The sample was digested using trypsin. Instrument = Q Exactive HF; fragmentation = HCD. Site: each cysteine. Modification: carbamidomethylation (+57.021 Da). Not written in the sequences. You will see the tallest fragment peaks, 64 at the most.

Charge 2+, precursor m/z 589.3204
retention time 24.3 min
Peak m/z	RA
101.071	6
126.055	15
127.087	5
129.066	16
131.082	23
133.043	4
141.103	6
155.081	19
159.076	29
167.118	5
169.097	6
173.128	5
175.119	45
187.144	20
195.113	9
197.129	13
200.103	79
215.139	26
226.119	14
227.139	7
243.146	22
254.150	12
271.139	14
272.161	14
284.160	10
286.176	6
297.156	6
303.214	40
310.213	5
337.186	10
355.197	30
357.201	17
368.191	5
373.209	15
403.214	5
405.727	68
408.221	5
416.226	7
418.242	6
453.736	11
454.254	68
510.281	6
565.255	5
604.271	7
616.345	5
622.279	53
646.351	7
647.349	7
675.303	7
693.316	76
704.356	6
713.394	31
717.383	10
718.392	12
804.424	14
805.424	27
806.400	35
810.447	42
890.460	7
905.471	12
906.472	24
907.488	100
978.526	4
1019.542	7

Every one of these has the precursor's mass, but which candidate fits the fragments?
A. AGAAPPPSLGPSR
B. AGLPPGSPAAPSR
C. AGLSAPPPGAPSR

Answer: A (AGAAPPPSLGPSR).

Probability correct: 0.99
Identified fragments:
y1: 175.12
y4: 416.23
y6: 616.35
y7: 713.39
y7++: 357.20
y8: 810.45
y8++: 405.73
y9++: 454.25
b2: 129.07
b3: 200.10
b4: 271.14
b5: 368.19
a2: 101.07
a4: 243.15
internal-GP-CO: 127.09
internal-AP-CO: 141.10
internal-GP: 155.08
internal-PP-CO: 167.12
internal-AP: 169.10
internal-PP: 195.11
internal-GAAP: 297.16
internal-AAPP: 337.19
internal-PSLG: 355.20
Probably mixed in: SALTSALDDKR (2+), giving b2 159.08, b3 272.16, y2 303.21, b4 373.21, y3 418.24, y5 646.35, y7 804.42, y8 905.47